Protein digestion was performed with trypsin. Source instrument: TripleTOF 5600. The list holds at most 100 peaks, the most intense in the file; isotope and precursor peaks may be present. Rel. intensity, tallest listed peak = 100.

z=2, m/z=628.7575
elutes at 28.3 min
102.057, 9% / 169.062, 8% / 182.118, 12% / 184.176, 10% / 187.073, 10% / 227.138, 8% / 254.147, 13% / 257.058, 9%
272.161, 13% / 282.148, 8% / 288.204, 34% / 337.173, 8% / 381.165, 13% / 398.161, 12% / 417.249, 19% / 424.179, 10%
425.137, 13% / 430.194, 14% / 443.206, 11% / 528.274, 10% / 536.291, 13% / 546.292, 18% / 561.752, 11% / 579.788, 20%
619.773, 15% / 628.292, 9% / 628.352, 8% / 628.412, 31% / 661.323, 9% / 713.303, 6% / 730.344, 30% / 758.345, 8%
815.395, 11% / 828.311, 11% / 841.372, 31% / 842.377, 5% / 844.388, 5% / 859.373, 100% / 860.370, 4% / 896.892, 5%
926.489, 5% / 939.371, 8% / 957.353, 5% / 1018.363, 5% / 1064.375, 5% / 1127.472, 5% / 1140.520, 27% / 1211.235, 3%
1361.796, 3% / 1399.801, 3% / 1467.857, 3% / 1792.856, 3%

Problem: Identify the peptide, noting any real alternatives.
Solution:
1. EGIES[+79.9663]DEEIR (prob. 0.99)

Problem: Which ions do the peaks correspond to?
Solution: 859.373 (y7-98) | 288.204 (y2) | 730.344 (y6-98) | 417.249 (y3) | 546.292 (y4) | 430.194 (y7-98(2+)) | 272.161 (a3) | 828.311 (y6) | 187.073 (b2) | 528.274 (y4-18) | 102.057 (a1) | 661.323 (y5) | 169.062 (b2-18) | 282.148 (b3-18) | 957.353 (y7) | 1064.375 (b9-18) | 1127.472 (y9) | 860.370 (y7-98 M+1)

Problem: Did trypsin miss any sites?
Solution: The peptide contains none.

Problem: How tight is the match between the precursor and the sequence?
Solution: Calculation gives m/z 628.7557, hence an error of +2.8 ppm.